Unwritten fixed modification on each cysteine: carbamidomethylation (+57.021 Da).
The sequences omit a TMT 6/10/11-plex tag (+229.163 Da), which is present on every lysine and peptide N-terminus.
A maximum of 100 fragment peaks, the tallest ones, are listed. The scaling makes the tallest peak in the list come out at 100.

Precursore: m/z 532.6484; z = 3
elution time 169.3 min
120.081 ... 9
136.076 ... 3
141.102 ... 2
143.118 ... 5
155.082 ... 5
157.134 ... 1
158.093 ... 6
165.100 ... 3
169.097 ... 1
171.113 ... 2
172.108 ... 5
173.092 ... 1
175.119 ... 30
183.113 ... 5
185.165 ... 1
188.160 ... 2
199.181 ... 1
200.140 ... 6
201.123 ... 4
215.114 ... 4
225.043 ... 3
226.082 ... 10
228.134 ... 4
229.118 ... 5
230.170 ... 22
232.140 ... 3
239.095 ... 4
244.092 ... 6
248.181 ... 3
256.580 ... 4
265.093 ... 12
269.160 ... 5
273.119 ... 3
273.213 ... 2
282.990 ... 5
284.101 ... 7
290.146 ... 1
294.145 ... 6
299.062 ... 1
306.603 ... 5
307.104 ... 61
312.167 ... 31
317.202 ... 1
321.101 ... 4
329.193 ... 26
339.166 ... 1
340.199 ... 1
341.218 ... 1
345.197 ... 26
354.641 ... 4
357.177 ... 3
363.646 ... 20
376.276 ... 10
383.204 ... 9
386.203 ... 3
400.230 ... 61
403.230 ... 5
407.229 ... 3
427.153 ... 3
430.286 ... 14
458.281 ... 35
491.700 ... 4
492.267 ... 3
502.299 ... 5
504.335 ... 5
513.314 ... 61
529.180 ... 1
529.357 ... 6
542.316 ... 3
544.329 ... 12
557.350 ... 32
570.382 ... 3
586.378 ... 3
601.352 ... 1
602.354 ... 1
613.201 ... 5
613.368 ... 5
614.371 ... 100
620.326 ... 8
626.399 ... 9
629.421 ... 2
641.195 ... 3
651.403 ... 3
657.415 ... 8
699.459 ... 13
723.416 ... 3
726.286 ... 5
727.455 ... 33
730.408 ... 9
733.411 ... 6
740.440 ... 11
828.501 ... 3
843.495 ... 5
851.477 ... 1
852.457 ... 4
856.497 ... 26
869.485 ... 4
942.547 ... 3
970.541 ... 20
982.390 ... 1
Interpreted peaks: 614.371 = b4, 400.230 = y4, 513.314 = y5, 458.281 = b2, 727.455 = b5, 557.350 = b3, 312.167 = y3-NH3, 175.119 = y1, 329.193 = y3, 856.497 = b6, 345.197 = b1, 230.170 = intact tag, 970.541 = b7, 430.286 = a2, 699.459 = a5, 740.440 = y7, 226.082 = int EN-H2O, 383.204 = y4-NH3, 626.399 = y6, 200.140 = int NL-CO, 529.357 = a3, 244.092 = int EN, 158.093 = y1-NH3, 155.082 = int PG, 143.118 = int GI-CO, 869.485 = y8, 852.457 = y8-NH3, 215.114 = y2-NH3, 228.134 = int NL, 357.177 = int IEN, 723.416 = y7-NH3, 232.140 = y2, 828.501 = a6, 942.547 = a7, 586.378 = a4, 165.100 = y3++, 171.113 = int GI, 141.102 = int AP-CO, 169.097 = int AP, 339.166 = int IEN-H2O, 341.218 = int NLI, 317.202 = a1, 851.477 = y8-H2O
Leading candidate: DLVGIENLIAPGR
Estimated probability: 99%
Calculated mass: 1594.9245 Da
Mass error: -0.7 ppm
Backbone bonds with an ion: 12 of 12
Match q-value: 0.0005
Order taken from the database: none

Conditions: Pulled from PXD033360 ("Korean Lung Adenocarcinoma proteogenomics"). Organism of origin: Homo sapiens. The sample: material: lung tissue; clinical group: never-smoker lung adenocarcinoma without EGFR or ALK alteration; extract: tryptic peptides, high-pH reversed-phase fraction, global proteome; fraction: 7. Digestion: trypsin. Fragmentation: HCD; instrument: Q Exactive.